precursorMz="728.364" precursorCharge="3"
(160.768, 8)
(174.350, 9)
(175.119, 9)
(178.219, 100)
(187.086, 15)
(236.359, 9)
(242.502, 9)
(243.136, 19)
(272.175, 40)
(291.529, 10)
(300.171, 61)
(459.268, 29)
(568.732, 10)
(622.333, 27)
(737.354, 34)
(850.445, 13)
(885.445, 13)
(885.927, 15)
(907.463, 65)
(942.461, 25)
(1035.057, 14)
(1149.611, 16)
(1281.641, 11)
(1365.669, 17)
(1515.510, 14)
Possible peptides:
1) LWIEFESEK(gg)GLDYGGVAR, probability 0.99
Modifications: a diglycine remnant of ubiquitin on K9; Elemental formula: C99H147N25O31; Calculated monoisotopic mass: 2182.0695 Da; Share of listed intensity explained: 63%; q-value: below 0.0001; From protein: E3 ubiquitin-protein ligase NEDD4-like (NEDD4L, Q96PU5); Organism: Homo sapiens; Measured neutral mass: 2182.070 Da; Order not shown by the fragments: L1-W2, E4-E6, S7-E8, G14-A17
What each peak is:
(160.768, 8) (unassigned)
(174.350, 9) (unassigned)
(175.119, 9) (y1)
(178.219, 100) (unassigned)
(187.086, 15) (unassigned)
(236.359, 9) (unassigned)
(242.502, 9) (unassigned)
(243.136, 19) (int IE)
(272.175, 40) (a2)
(291.529, 10) (unassigned)
(300.171, 61) (b2)
(459.268, 29) (y5)
(568.732, 10) (unassigned)
(622.333, 27) (y6)
(737.354, 34) (y7)
(850.445, 13) (y8)
(885.445, 13) (unassigned)
(885.927, 15) (y15²⁺)
(907.463, 65) (y9)
(942.461, 25) (y16²⁺)
(1035.057, 14) (unassigned)
(1149.611, 16) (y10)
(1281.641, 11) (unassigned)
(1365.669, 17) (y12)
(1515.510, 14) (unassigned)

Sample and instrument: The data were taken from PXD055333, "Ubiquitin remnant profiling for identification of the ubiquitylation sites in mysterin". Species: Homo sapiens. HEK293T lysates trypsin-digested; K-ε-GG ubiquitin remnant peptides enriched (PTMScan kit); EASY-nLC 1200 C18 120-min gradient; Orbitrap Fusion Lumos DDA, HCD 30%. Sample details: strain: HEK293T; material: cells; extract: K-ε-GG ubiquitin remnant peptide enrichment. Proteolysis was carried out with trypsin. MS instrument: Orbitrap Fusion Lumos | fragmentation: HCD.